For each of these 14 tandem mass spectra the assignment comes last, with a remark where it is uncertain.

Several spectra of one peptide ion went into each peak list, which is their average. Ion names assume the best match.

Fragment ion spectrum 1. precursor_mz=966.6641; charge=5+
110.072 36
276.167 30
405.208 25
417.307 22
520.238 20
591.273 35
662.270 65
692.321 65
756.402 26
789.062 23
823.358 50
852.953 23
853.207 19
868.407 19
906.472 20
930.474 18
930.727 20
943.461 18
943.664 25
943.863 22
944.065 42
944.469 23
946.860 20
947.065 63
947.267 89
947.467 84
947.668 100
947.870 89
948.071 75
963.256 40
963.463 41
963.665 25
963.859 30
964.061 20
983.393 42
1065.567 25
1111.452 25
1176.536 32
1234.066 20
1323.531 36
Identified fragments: immonium H (110.072), y2 (276.167), y3 (405.208), b1 (417.307), y4 (520.238), y5 (591.273), y11++ (662.270), y6 (692.321), b17+++ (789.062), y7 (823.358), prec-H3PO4^5 (947.065), prec-H3PO4^5 isotope (947.267), prec-H3PO4^5 2nd isotope (947.467), prec-H3PO4^5 3rd isotope (947.668), prec-NH3^5 (963.256), prec-NH3^5 isotope (963.463), prec-NH3^5 2nd isotope (963.665), prec-NH3^5 3rd isotope (963.859), y8 (983.393), b16-H3PO4++ (1065.567), y9 (1111.452), y19++ (1176.536), y11 (1323.531)
Top hit: [iTRAQ4plex]-K[iTRAQ4plex]PS[Phospho]ELNGEASK[iTRAQ4plex]SQEMVHLVNK[iTRAQ4plex]EPSETPDQC[Carbamidomethyl]MTADETR
P(correct): 60%
Also possible: [iTRAQ4plex]-K[iTRAQ4plex]PSELNGEAS[Phospho]K[iTRAQ4plex]SQEMVHLVNK[iTRAQ4plex]EPSETPDQC[Carbamidomethyl]MTADETR (10%); [iTRAQ4plex]-K[iTRAQ4plex]PSELNGEASK[iTRAQ4plex]S[Phospho]QEMVHLVNK[iTRAQ4plex]EPSETPDQC[Carbamidomethyl]MTADETR (10%)

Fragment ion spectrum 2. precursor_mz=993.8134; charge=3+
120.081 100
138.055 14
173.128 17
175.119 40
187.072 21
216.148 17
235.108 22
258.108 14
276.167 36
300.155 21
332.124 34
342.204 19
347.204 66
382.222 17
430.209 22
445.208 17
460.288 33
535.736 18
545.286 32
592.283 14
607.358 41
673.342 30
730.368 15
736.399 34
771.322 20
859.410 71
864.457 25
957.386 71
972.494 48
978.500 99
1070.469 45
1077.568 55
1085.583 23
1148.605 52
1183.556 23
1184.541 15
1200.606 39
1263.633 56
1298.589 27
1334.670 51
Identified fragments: immonium F (120.081), y1 (175.119), GE internal (187.072), b1 (216.148), FS internal (235.108), QE internal (258.108), y2 (276.167), GEL internal (300.155), LLD internal (342.204), y3 (347.204), b3-H3PO4 (382.222), y4 (460.288), b4-H3PO4 (545.286), y5 (607.358), b6-H3PO4 (673.342), b7-H3PO4 (730.368), y6 (736.399), b6 (771.322), b8-H3PO4 (859.410), y7 (864.457), b8 (957.386), b9-H3PO4 (972.494), y8 (978.500), b9 (1070.469), y9 (1077.568), b10-H3PO4 (1085.583), y10 (1148.605), b10 (1183.556), b10 isotope (1184.541), b11-H3PO4 (1200.606), y11 (1263.633), b11 (1298.589), y12 (1334.670)
Top hit: [iTRAQ4plex]-APS[Phospho]YGAGELLDFSLADAVNQEFLATR
P(correct): 99%
Modifications: an iTRAQ 4-plex tag on the N-terminus and phosphorylation on S3; Calculated monoisotopic mass: 2978.4185 Da; Matched intensity: 90%; Residues the ladder does not order: P2-A6, G7-E8, F12-L14

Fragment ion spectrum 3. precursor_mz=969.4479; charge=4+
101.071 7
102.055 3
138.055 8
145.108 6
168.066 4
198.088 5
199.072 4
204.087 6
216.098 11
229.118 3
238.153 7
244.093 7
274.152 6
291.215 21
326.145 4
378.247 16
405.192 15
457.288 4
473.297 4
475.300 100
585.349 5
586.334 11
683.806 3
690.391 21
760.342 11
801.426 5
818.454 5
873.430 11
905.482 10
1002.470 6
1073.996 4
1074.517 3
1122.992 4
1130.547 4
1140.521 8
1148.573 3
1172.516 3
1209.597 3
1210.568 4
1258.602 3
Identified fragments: immonium Q (101.071), immonium E (102.055), whole tag (145.108), QS-H2O internal (198.088), QS internal (216.098), EV internal (229.118), y3++ (238.153), DQ internal (244.093), b1 (274.152), y1 (291.215), y2 (378.247), b2 (405.192), y3-H2O (457.288), y3 (475.300), y4-H2O (585.349), y4-NH3 (586.334), y5 (690.391), b6 (760.342), y6-NH3 (801.426), y6 (818.454), b7 (873.430), y7 (905.482), b8 (1002.470), y9-H2O (1130.547), y9 (1148.573)
Top hit: [iTRAQ4plex]-EMPGSNIES[Phospho]S[Phospho]PEVEERPAVLSALDQSQSQPSK[iTRAQ4plex]
P(correct): 60%
Also possible: [iTRAQ4plex]-EMPGSNIESS[Phospho]PEVEERPAVLS[Phospho]ALDQSQSQPSK[iTRAQ4plex] (25%); [iTRAQ4plex]-EMPGSNIES[Phospho]SPEVEERPAVLS[Phospho]ALDQSQSQPSK[iTRAQ4plex] (5%)

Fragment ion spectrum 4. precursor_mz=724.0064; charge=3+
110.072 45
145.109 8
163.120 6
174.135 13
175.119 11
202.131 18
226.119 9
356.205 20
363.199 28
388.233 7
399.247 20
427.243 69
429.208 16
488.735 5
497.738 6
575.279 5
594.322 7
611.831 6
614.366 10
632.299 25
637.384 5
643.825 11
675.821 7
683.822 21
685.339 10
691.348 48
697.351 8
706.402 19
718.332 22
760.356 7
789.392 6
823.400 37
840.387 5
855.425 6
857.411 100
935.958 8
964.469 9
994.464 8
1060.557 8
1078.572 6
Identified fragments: immonium H (110.072), whole tag (145.109), a1 (174.135), y1 (175.119), b1 (202.131), PQ internal (226.119), b3 (356.205), y3 (363.199), a4 (399.247), b4 (427.243), y8++ (429.208), y9-H2O++ (488.735), y9++ (497.738), y5 (575.279), y6 (632.299), b6 (637.384), y13++ (683.822), prec-H3PO4+++ (691.348), b7-H3PO4 (706.402), prec-NH3+++ (718.332), y7 (760.356), y16-H3PO4++ (823.400), y8-NH3 (840.387), b17-H3PO4++ (855.425), y8 (857.411), y19-H3PO4++ (935.958), y9 (994.464), b11-H3PO4 (1078.572)
Top hit: [iTRAQ4plex]-GPGAPIS[Phospho]PSTSHPQGPDSTR
P(correct): 98%
Modifications: an iTRAQ 4-plex tag on the N-terminus and phosphorylation on S7; Calculated monoisotopic mass: 2168.9974 Da; Matched intensity: 86%; Residues the ladder does not order: P2-G3, P5-I6, P8-S11, P16-D17, S18-T19

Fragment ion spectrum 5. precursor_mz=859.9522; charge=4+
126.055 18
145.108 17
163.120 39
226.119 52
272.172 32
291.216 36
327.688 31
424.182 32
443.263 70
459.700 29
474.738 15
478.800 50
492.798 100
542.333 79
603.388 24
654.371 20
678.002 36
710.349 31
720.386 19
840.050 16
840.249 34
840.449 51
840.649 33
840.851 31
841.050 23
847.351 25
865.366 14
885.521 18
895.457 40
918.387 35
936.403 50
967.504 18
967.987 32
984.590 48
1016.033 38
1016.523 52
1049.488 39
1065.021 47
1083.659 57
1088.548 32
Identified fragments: whole tag (145.108), PQ internal (226.119), y2 (272.172), y5++ (327.688), b5++ (443.263), b6++ (492.798), b7++ (542.333), b2 (603.388), y5 (654.371), y18+++ (678.002), y19+++ (710.349), b5 (885.521), y18-H3PO4++ (967.504), b6 (984.590), y19-H3PO4++ (1016.033), y19-H3PO4++ isotope (1016.523), y19++ (1065.021), b7 (1083.659)
Top hit: [iTRAQ4plex]-K[iTRAQ4plex]WPQGVVPQPPPSTPATTEITTT[Phospho]PERPR
P(correct): 30%
Also possible: [iTRAQ4plex]-K[iTRAQ4plex]WPQGVVPQPPPST[Phospho]PATTEITTTPERPR (15%); [iTRAQ4plex]-K[iTRAQ4plex]WPQGVVPQPPPS[Phospho]TPATTEITTTPERPR (15%); [iTRAQ4plex]-K[iTRAQ4plex]WPQGVVPQPPPSTPATTEITT[Phospho]TPERPR (5%)

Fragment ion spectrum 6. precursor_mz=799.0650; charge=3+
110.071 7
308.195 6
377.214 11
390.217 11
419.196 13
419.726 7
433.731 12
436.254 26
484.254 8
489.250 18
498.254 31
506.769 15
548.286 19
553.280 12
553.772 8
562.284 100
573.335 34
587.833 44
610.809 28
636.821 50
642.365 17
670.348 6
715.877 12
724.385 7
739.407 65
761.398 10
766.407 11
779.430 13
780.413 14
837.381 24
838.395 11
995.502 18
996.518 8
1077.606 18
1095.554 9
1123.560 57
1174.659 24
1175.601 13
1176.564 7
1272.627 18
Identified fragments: y6++ (433.731), y7-H2O++ (489.250), y7++ (498.254), y8-H2O++ (553.280), y8-NH3++ (553.772), y8++ (562.284), b9-H3PO4++ (587.833), y9++ (610.809), b9++ (636.821), b4 (739.407), prec-H3PO4+++ (766.407), y7 (995.502), y7 isotope (996.518), b8-H3PO4 (1077.606), y8 (1123.560), b9-H3PO4 (1174.659), b9 (1272.627)
Top hit: [iTRAQ4plex]-FRYQVLS[Phospho]GPQET[Phospho]LRQLR
P(correct): 85%
Also possible: [iTRAQ4plex]-FRY[Phospho]QVLSGPQET[Phospho]LRQLR (5%)
Modifications: an iTRAQ 4-plex tag on the N-terminus, phosphorylation on S7 and phosphorylation on T12; Calculated monoisotopic mass: 2394.1732 Da; Matched intensity: 64%; Residues the ladder does not order: F1-Q4, V5-G8, T12-R17

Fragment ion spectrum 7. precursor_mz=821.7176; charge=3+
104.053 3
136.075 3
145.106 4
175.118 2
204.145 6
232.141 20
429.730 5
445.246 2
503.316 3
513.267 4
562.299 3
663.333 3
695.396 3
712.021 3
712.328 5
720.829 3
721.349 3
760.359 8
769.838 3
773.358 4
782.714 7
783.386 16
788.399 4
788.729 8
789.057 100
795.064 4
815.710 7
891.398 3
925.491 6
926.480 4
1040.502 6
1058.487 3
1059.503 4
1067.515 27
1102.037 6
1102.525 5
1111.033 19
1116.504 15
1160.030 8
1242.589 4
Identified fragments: whole tag (145.106), y1 (175.118), a1 (204.145), b1 (232.141), b7++ (429.730), y4 (445.246), b10-H3PO4++ (562.299), b12-H3PO4++ (663.333), y6 (695.396), b12++ (712.328), b13-H3PO4++ (720.829), b13++ (769.838), prec-H3PO4+++ (789.057), prec-H2O+++ (815.710), y8 (925.491), y8 isotope (926.480), y9 (1040.502), b18++ (1059.503), b19-H3PO4++ (1067.515), b19++ (1116.504), y11 (1242.589)
Top hit: [iTRAQ4plex]-SPASSQRPS[Phospho]VSDDTEHLVNGR
P(correct): 65%
Also possible: [iTRAQ4plex]-SPAS[Phospho]SQRPSVSDDTEHLVNGR (10%); [iTRAQ4plex]-SPASS[Phospho]QRPSVSDDTEHLVNGR (10%); [iTRAQ4plex]-S[Phospho]PASSQRPSVSDDTEHLVNGR (5%)

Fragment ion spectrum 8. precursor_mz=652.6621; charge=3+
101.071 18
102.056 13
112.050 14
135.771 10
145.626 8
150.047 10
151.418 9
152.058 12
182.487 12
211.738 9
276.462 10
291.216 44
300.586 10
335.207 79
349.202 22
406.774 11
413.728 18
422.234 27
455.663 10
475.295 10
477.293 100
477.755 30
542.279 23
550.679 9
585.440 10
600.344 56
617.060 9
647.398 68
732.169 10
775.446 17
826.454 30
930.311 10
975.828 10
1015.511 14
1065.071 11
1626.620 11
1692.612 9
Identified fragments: immonium Q (101.071), immonium E (102.056), y1 (291.216), y2 (477.293), b5-H3PO4 (600.344), y4 (647.398), y5 (775.446), b7-H3PO4 (826.454), y7-NH3 (1015.511)
Top hit: [iTRAQ4plex]-VSSLS[Phospho]PEQEQGLWK[iTRAQ4plex]
P(correct): 75%
Also possible: [iTRAQ4plex]-VSS[Phospho]LSPEQEQGLWK[iTRAQ4plex] (5%); [iTRAQ4plex]-VS[Phospho]SLSPEQEQGLWK[iTRAQ4plex] (5%)

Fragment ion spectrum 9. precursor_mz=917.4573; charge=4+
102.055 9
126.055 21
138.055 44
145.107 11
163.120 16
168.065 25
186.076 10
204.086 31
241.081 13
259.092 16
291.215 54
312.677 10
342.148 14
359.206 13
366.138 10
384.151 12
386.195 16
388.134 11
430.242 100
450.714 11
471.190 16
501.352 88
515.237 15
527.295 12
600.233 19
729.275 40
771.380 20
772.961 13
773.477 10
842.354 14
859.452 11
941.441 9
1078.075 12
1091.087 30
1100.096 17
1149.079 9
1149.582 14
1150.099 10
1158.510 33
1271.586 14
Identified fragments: immonium E (102.055), whole tag (145.107), EE-H2O internal (241.081), EE internal (259.092), y1 (291.215), PPM[Oxidation] internal (342.148), b2 (359.206), PGND internal (384.151), EEE internal (388.134), b3 (430.242), PPM[Oxidation]E internal (471.190), y3 (501.352), b4 (527.295), PPM[Oxidation]EE internal (600.233), PPM[Oxidation]EEE internal (729.275), b6 (771.380), y11++ (772.961), y18-H3PO4++ (1100.096), y18++ (1149.079), y18++ isotope (1149.582), y18++ 2nd isotope (1150.099), b9 (1158.510), b10 (1271.586)
Top hit: [iTRAQ4plex]-DVAPPM[Oxidation]EEEIVPGNDTTS[Phospho]PK[iTRAQ4plex]ETETTLPIK[iTRAQ4plex]
P(correct): 70%
Also possible: [iTRAQ4plex]-DVAPPM[Oxidation]EEEIVPGNDT[Phospho]TSPK[iTRAQ4plex]ETETTLPIK[iTRAQ4plex] (10%); [iTRAQ4plex]-DVAPPM[Oxidation]EEEIVPGNDTT[Phospho]SPK[iTRAQ4plex]ETETTLPIK[iTRAQ4plex] (5%)

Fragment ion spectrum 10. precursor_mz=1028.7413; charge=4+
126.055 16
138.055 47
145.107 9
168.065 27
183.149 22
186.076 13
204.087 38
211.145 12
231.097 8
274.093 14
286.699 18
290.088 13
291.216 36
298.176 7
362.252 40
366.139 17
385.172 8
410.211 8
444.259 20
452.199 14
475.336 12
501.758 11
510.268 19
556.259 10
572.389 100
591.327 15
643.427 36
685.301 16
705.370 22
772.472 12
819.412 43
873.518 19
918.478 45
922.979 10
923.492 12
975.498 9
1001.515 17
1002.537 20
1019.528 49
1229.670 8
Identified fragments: whole tag (145.107), PL-CO internal (183.149), PL internal (211.145), ET internal (231.097), y4++ (286.699), y1 (291.216), VTP internal (298.176), y2 (362.252), PSAE internal (385.172), b3 (444.259), y3 (475.336), PLSEE internal (556.259), y4 (572.389), b4 (591.327), y5 (643.427), PLSEEE internal (685.301), b5 (705.370), y6 (772.472), b6 (819.412), y7 (873.518), b7 (918.478), b8-H2O (1001.515), b8 (1019.528), b10 (1229.670)
Top hit: [iTRAQ4plex]-VAEFNNVTPLSEEEVTS[Phospho]VK[iTRAQ4plex]DMS[Phospho]PSAETEAPLAK[iTRAQ4plex]
P(correct): 25%
Also possible: [iTRAQ4plex]-VAEFNNVTPLS[Phospho]EEEVTSVK[iTRAQ4plex]DMS[Phospho]PSAETEAPLAK[iTRAQ4plex] (20%); [iTRAQ4plex]-VAEFNNVTPLSEEEVTSVK[iTRAQ4plex]DMS[Phospho]PS[Phospho]AETEAPLAK[iTRAQ4plex] (20%); [iTRAQ4plex]-VAEFNNVTPLSEEEVT[Phospho]SVK[iTRAQ4plex]DMS[Phospho]PSAETEAPLAK[iTRAQ4plex] (10%)

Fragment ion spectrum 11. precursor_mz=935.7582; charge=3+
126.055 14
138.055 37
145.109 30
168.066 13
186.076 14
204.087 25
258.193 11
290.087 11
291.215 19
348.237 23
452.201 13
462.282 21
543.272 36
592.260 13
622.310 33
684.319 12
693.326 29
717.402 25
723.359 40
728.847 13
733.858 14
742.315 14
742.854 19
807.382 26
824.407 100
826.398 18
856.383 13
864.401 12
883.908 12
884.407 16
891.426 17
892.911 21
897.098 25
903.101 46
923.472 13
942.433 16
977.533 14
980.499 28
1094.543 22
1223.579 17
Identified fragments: whole tag (145.109), b1 (258.193), y1 (291.215), y2 (348.237), y3 (462.282), b9++ (592.260), y4 (622.310), b13-H3PO4++ (693.326), b5 (717.402), y5 (723.359), b13++ (742.315), b14-H3PO4++ (742.854), y6-NH3 (807.382), y6 (824.407), b16-H3PO4++ (864.401), b17-H3PO4++ (892.911), prec-H3PO4+++ (903.101), y7 (923.472), y8 (980.499), y9 (1094.543), y10 (1223.579)
Top hit: [iTRAQ4plex]-LSSERPSS[Phospho]DGEGGVENGVTTC[Carbamidomethyl]NGK[iTRAQ4plex]
P(correct): 50%
Also possible: [iTRAQ4plex]-LSSERPS[Phospho]SDGEGGVENGVTTC[Carbamidomethyl]NGK[iTRAQ4plex] (45%)

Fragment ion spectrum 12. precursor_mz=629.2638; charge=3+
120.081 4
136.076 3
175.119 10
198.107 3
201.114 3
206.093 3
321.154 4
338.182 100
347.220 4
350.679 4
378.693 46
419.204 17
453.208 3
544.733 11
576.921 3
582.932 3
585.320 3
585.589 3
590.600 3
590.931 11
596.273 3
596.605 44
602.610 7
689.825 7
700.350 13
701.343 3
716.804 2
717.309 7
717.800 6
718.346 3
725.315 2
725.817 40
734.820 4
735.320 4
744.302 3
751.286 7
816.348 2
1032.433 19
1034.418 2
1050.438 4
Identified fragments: immonium F (120.081), immonium Y (136.076), y1 (175.119), y2-NH3 (321.154), y2 (338.182), b5-H3PO4++ (350.679), y5++ (378.693), DFR internal (419.204), y3 (453.208), y8++ (544.733), b4-H3PO4 (585.320), b3 (596.273), prec-H3PO4+++ (596.605), b5-H3PO4 (700.350), b5-H3PO4 isotope (701.343), b11-H3PO4++ (725.817), y12-H3PO4++ (744.302), b8-H3PO4 (1032.433)
Top hit: [iTRAQ4plex]-RS[Phospho]QSDC[Carbamidomethyl]GDFRDYR
P(correct): 65%
Also possible: [iTRAQ4plex]-RSQS[Phospho]DC[Carbamidomethyl]GDFRDYR (30%)

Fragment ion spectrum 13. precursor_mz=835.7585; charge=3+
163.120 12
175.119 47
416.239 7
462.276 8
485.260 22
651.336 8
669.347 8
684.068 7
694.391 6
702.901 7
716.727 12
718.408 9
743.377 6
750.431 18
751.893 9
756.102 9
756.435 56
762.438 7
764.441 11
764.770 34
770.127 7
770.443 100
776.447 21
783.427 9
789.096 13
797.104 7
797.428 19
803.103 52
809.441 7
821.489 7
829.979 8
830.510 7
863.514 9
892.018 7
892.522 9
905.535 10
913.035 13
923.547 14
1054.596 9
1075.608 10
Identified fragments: y1 (175.119), b2 (416.239), y8++ (462.276), b3-H3PO4 (485.260), prec-H3PO4+++ (803.103), y15-NH3++ (821.489), y8-H2O (905.535), y17-H3PO4++ (913.035), y8 (923.547)
Top hit: [iTRAQ4plex]-DRS[Phospho]PS[Phospho]PLRGNVVPSPLPTRR
P(correct): 40%
Also possible: [iTRAQ4plex]-DRS[Phospho]PSPLRGNVVPS[Phospho]PLPTRR (30%); [iTRAQ4plex]-DRS[Phospho]PSPLRGNVVPSPLPT[Phospho]RR (10%); [iTRAQ4plex]-DRSPS[Phospho]PLRGNVVPS[Phospho]PLPTRR (10%)

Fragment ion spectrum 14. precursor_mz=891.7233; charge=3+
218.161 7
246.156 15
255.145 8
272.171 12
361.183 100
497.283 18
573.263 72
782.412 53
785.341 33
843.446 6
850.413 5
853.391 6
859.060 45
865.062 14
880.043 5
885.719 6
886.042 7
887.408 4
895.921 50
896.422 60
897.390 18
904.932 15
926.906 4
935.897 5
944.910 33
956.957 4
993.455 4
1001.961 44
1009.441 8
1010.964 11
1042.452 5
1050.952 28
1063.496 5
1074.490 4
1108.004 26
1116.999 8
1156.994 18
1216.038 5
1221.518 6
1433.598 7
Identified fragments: a1 (218.161), b1 (246.156), y2-NH3 (255.145), y2 (272.171), b2 (361.183), y4 (497.283), b4 (573.263), y7 (782.412), b6 (785.341), prec-H3PO4+++ (859.060), prec-H2O+++ (885.719), prec-NH3+++ (886.042), y17-H3PO4++ (895.921), y17-H3PO4++ isotope (896.422), b16-H3PO4++ (897.390), y17-H2O++ (935.897), y17++ (944.910), y19-H3PO4++ (1001.961), y19++ (1050.952), y21-H3PO4++ (1108.004), y21++ (1156.994)
Top hit: [iTRAQ4plex]-TDPDPDPMSGGPRPC[Carbamidomethyl]S[Phospho]PSTPQPR
P(correct): 85%
Also possible: [iTRAQ4plex]-TDPDPDPMS[Phospho]GGPRPC[Carbamidomethyl]SPSTPQPR (5%)
Modifications: an iTRAQ 4-plex tag on the N-terminus, carbamidomethylation on C15 and phosphorylation on S16; Calculated monoisotopic mass: 2672.1482 Da; Matched intensity: 84%; Residues the ladder does not order: P3-D4, P5-D6, P7-S16, P17-T19, P20-Q21, P22-R23

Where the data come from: Material from Mus musculus was analysed. Method used for fragmentation: HCD.